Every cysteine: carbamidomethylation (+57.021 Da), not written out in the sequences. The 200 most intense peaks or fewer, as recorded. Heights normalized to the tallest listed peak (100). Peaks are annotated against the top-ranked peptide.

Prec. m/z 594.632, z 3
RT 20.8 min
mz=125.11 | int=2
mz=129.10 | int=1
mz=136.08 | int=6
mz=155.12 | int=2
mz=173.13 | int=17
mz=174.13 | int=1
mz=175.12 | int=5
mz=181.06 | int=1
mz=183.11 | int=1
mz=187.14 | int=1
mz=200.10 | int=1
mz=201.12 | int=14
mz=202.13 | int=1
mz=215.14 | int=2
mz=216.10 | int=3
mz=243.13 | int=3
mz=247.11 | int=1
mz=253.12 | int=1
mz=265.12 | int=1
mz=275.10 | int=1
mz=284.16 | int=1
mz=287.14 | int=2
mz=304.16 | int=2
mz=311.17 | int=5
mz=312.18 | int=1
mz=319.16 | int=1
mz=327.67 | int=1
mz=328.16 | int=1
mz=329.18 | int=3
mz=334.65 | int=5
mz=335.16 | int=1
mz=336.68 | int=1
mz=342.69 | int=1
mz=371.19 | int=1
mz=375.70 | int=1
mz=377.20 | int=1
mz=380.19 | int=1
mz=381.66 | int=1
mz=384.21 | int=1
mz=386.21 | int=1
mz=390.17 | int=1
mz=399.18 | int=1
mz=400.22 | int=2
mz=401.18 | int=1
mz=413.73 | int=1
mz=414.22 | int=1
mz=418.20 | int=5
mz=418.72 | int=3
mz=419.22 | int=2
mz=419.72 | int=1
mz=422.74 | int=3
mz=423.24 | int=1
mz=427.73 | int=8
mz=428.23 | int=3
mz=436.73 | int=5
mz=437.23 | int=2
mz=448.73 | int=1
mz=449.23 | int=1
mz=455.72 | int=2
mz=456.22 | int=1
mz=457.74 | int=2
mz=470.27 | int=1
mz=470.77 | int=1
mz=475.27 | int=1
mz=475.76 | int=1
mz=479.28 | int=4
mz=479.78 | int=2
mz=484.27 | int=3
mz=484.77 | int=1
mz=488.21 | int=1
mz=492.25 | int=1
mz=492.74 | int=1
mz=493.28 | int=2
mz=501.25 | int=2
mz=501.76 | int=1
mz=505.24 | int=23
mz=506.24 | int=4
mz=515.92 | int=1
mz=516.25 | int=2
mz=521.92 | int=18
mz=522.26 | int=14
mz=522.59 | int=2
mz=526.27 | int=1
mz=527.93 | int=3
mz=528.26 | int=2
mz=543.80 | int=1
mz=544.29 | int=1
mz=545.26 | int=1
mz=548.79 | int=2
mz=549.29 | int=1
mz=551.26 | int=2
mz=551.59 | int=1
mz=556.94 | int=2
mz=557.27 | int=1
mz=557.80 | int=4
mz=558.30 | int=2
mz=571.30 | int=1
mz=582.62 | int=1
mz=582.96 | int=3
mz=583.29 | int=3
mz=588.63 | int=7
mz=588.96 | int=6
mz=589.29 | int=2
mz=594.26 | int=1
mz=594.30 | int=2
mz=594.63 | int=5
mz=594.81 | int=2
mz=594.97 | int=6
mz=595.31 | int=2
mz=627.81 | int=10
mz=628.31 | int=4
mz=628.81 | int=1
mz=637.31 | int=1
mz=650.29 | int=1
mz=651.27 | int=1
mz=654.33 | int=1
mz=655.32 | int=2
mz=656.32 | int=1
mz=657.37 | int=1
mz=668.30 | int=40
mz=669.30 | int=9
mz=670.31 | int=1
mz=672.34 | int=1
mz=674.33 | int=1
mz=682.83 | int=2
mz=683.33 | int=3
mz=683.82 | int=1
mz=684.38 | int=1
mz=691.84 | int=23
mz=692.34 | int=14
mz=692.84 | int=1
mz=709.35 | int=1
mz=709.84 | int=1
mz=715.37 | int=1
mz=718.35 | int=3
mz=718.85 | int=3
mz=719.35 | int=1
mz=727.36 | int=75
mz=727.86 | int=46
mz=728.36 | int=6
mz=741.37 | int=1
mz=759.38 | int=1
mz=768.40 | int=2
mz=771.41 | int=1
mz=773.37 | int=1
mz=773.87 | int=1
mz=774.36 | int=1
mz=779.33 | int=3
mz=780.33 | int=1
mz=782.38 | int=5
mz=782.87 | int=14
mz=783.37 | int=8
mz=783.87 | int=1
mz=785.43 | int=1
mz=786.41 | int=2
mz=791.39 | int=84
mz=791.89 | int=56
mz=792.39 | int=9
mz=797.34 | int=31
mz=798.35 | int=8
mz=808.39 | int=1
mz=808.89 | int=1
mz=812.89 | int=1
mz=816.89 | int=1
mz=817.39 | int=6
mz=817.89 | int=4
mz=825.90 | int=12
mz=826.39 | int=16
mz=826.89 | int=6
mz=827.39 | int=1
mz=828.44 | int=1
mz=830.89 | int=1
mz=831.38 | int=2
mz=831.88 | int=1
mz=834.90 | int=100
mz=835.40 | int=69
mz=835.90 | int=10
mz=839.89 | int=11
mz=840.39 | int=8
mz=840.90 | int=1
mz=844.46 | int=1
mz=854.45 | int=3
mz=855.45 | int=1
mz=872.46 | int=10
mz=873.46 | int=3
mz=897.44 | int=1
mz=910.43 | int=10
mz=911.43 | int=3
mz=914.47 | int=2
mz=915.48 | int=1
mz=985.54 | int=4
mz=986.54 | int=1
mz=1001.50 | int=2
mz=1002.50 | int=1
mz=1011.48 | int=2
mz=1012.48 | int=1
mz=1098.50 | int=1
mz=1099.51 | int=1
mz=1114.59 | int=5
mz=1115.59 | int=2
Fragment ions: 175.12 (y1), 304.16 (y2), 418.20 (y3), 505.24 (y4), 253.12 (y4 2+), 668.30 (y5), 334.65 (y5 2+), 797.34 (y6), 399.18 (y6 2+), 910.43 (y7), 455.72 (y7 2+), 1011.48 (y8), 1098.50 (y9), 627.81 (y10 2+), 691.84 (y11 2+), 727.36 (y12 2+), 791.39 (y13 2+), 527.93 (y13 3+), 834.90 (y14 2+), 556.94 (y14 3+), 201.12 (b2), 329.18 (b3), 400.22 (b4), 684.38 (b6), 342.69 (b6 2+), 771.41 (b7), 386.21 (b7 2+), 872.46 (b8), 436.73 (b8 2+), 985.54 (b9), 493.28 (b9 2+), 1114.59 (b10), 557.80 (b10 2+), 287.14 (y2-NH3), 401.18 (y3-NH3), 488.21 (y4-NH3), 650.29 (y5-H2O), 651.27 (y5-NH3), 779.33 (y6-H2O), 390.17 (y6-H2O 2+), 683.33 (y11-NH3 2+), 718.35 (y12-H2O 2+), 782.38 (y13-H2O 2+), 782.87 (y13-NH3 2+), 825.90 (y14-H2O 2+), 826.39 (y14-NH3 2+), 183.11 (b2-H2O), 311.17 (b3-H2O), 377.20 (b7-H2O 2+), 854.45 (b8-H2O), 427.73 (b8-H2O 2+), 484.27 (b9-H2O 2+), 548.79 (b10-H2O 2+), 674.33 (b12-NH3 2+), 173.13 (a2), 844.46 (a8), 588.63 (precursor-H2O 3+), 594.63 (precursor 3+), 187.14 (int(TL-CO)), 200.10 (int(QA)), 215.14 (int(TL)), 216.10 (int(SQ)), 243.13 (int(LE)), 328.16 (int(QAQ)), 136.08 (Y immonium), 174.13 (a2 13C), 202.13 (b2 13C), 312.18 (b3-H2O 13C), 335.16 (y5 2+ 13C), 428.23 (b8-H2O 2+ 13C), 437.23 (b8 2+ 13C), 456.22 (y7 2+ 13C), 484.77 (b9-H2O 2+ 13C), 506.24 (y4 13C), 528.26 (y13 3+ 13C), 549.29 (b10-H2O 2+ 13C), 557.27 (y14 3+ 13C), 558.30 (b10 2+ 13C), 588.96 (precursor-H2O 3+ 13C), 589.29 (precursor-H2O 3+ 13C2), 594.97 (precursor 3+ 13C), 595.31 (precursor 3+ 13C2), 628.31 (y10 2+ 13C), 628.81 (y10 2+ 13C2), 669.30 (y5 13C), 670.31 (y5 13C2), 683.82 (y11-NH3 2+ 13C), 692.34 (y11 2+ 13C), 692.84 (y11 2+ 13C2), 718.85 (y12-H2O 2+ 13C), 719.35 (y12-H2O 2+ 13C2), 727.86 (y12 2+ 13C), 728.36 (y12 2+ 13C2), 783.37 (y13-NH3 2+ 13C), 783.87 (y13-NH3 2+ 13C2), 791.89 (y13 2+ 13C), 792.39 (y13 2+ 13C2), 798.35 (y6 13C), 826.89 (y14-NH3 2+ 13C), 827.39 (y14-NH3 2+ 13C2), 835.40 (y14 2+ 13C), 835.90 (y14 2+ 13C2), 855.45 (b8-H2O 13C), 873.46 (b8 13C), 911.43 (y7 13C), 986.54 (b9 13C), 1012.48 (y8 13C), 1099.51 (y9 13C), 1115.59 (b10 13C)
Assignment: LSQAQRSTLEYSNER, probability 0.99
Mods: none
Explained intensity: 84%
Bonds covered: 14 of 14
Neutral mass: 1780.874 Da

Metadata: Which fragmentation method? HCD. Origin: chemical peptide synthesis.